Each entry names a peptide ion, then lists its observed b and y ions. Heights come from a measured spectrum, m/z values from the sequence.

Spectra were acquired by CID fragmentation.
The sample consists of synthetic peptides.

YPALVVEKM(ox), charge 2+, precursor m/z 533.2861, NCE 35
166.053 110 y1
261.123 250 b2
261.633 30 y4(2+)
294.148 140 y2
332.160 270 b3
403.228 30 y7(2+)
423.191 190 y3
445.245 330 b4
451.754 999 y8(2+)
522.259 649 y4
544.313 190 b5
621.328 929 y5
643.381 140 b6
734.412 390 y6
772.424 130 b7
805.449 589 y7
900.519 280 b8
902.502 110 y8

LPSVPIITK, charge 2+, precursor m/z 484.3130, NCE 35
211.144 100 b2
286.194 30 y5(2+)
298.176 10 b3
361.245 10 y3
379.245 40 y7(2+)
397.245 50 b4
427.771 999 y8(2+)
571.381 210 y5
670.450 30 y6
757.482 280 y7
854.535 50 y8

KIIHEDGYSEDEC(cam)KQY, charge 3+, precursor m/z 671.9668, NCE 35
246.668 10 b4(2+)
310.140 40 y2
311.190 20 b5(2+)
355.270 30 b3
368.703 40 b6(2+)
421.671 20 y6(2+)
438.235 40 y3
478.745 150 b8(2+)
486.192 20 y7(2+)
492.329 50 b4
522.261 140 b9(2+)
529.708 40 y8(2+)
586.783 120 b10(2+)
598.265 110 y4
611.240 140 y9(2+)
621.372 20 b5
639.751 40 y10(2+)
644.296 220 b11(2+)
708.818 220 b12(2+)
727.308 60 y5
736.399 30 b6
761.786 30 y12(2+)
788.833 150 b13(2+)
793.420 20 b7
830.315 60 y13(2+)
842.335 130 y6
852.880 609 b14(2+)
886.857 40 y14(2+)
916.910 999 b15(2+)
943.399 80 y15(2+)
956.484 100 b8
971.378 50 y7
1043.516 30 b9
1058.410 60 y8
1172.558 20 b10
1287.585 10 b11

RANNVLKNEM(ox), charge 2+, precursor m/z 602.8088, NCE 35
228.146 20 b2
278.154 20 b5(2+)
295.096 80 y2
325.663 10 y5(2+)
342.188 30 b3
375.197 40 y6(2+)
398.743 50 b7(2+)
409.139 250 y3
455.764 270 b8(2+)
456.231 270 b4
489.240 10 y8(2+)
520.286 669 b9(2+)
537.234 350 y4
555.300 509 b5
650.318 250 y5
668.384 999 b6
749.386 70 y6
796.479 959 b7
863.429 20 y7
910.522 240 b8
977.472 10 y8
1039.564 150 b9
1048.509 20 y9

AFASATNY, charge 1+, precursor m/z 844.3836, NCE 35
290.150 50 b3
296.124 90 y2
377.182 80 b4
397.172 260 y3
448.219 390 b5
468.209 190 y4
549.267 569 b6
555.241 400 y5
626.278 490 y6
663.310 999 b7
773.346 80 y7

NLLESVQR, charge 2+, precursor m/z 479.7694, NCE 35
175.119 30 y1
228.134 360 b2
303.178 50 y2
341.218 400 b3
366.206 60 y6(2+)
402.246 80 y3
422.748 270 y7(2+)
470.261 569 b4
489.278 240 y4
557.293 40 b5
618.321 659 y5
656.361 30 b6
731.405 999 y6
784.420 30 b7
844.489 10 y7

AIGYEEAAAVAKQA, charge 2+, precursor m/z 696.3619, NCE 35
218.114 150 y2
242.150 40 b3
329.698 20 y7(2+)
346.208 180 y3
405.213 40 b4
417.246 539 y4
494.259 30 y10(2+)
516.314 260 y5
534.256 100 b5
575.791 70 y11(2+)
587.351 370 y6
604.301 80 y12(2+)
651.838 999 b13(2+)
658.388 150 y7
660.843 90 y13(2+)
663.298 190 b6
729.425 110 y8
734.336 90 b7
805.373 200 b8
858.468 190 y9
876.410 300 b9
975.478 839 b10
987.511 140 y10
1046.515 549 b11
1150.574 30 y11
1174.610 509 b12
1207.595 200 y12

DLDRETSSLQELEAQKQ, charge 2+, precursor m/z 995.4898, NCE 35
403.230 50 y3
474.267 190 y4
500.246 70 b4
509.246 20 b9(2+)
573.275 10 b10(2+)
587.309 10 y10(2+)
603.310 140 y5
629.289 130 b5
637.797 150 b11(2+)
681.349 30 y12(2+)
694.339 30 b12(2+)
716.394 260 y6
730.337 180 b6
758.860 100 b13(2+)
794.378 100 b14(2+)
817.369 200 b7
823.921 669 y14(2+)
845.436 190 y7
858.408 90 b15(2+)
881.434 110 y15(2+)
904.401 230 b8
922.455 110 b16(2+)
937.976 999 y16(2+)
973.495 190 y8
1017.485 450 b9
1086.579 100 y9
1145.543 659 b10
1173.611 170 y10
1260.643 100 y11
1274.586 689 b11
1361.691 80 y12
1387.670 679 b12
1490.733 50 y13
1516.713 799 b13
1587.750 470 b14
1715.808 519 b15
1843.903 60 b16

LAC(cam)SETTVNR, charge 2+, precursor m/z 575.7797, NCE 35
175.119 10 y1
185.128 30 b2
289.162 110 y2
345.159 150 b3
388.230 100 y3
432.191 30 b4
483.719 999 y8(2+)
489.278 160 y4
519.238 80 y9(2+)
561.234 120 b5
590.326 290 y5
662.281 50 b6
719.368 160 y6
763.329 50 b7
806.400 440 y7
862.398 40 b8
966.431 200 y8
976.440 20 b9
1037.468 20 y9

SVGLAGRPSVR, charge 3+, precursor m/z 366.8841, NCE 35
187.108 100 b2
336.201 30 y6(2+)
357.213 10 b4
361.219 20 y3
371.720 10 y7(2+)
428.250 30 b5
456.772 999 y9(2+)

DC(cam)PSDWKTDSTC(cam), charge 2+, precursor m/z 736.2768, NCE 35
276.065 140 b2
280.096 30 y2
367.128 10 y3
445.179 20 b7(2+)
460.150 20 b4
482.155 40 y4
550.222 20 y9(2+)
553.216 40 b9(2+)
575.177 50 b5
583.203 80 y5
596.732 20 b10(2+)
598.748 999 y10(2+)
647.256 40 b11(2+)
678.763 120 y11(2+)
711.298 170 y6
761.256 80 b6
889.351 10 b7
897.377 180 y7
990.399 20 b8
1012.404 60 y8
1099.436 30 y9
1105.426 60 b9
1192.458 50 b10
1196.489 609 y10
1293.505 120 b11

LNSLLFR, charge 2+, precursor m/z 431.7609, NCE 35
175.119 90 y1
228.134 470 b2
315.166 130 b3
322.187 220 y2
375.219 40 y6(2+)
435.271 200 y3
541.334 50 b5
548.355 180 y4
635.388 999 y5
688.403 20 b6
749.430 100 y6

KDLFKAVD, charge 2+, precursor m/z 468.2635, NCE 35
233.113 106 y2
244.129 106 b2
304.150 42 y3
352.211 21 b6(2+)
357.213 128 b3
401.745 999 b7(2+)
432.245 128 y4
504.282 170 b4
579.314 170 y5
632.377 276 b5
692.398 319 y6
703.414 128 b6
802.482 42 b7
807.425 872 y7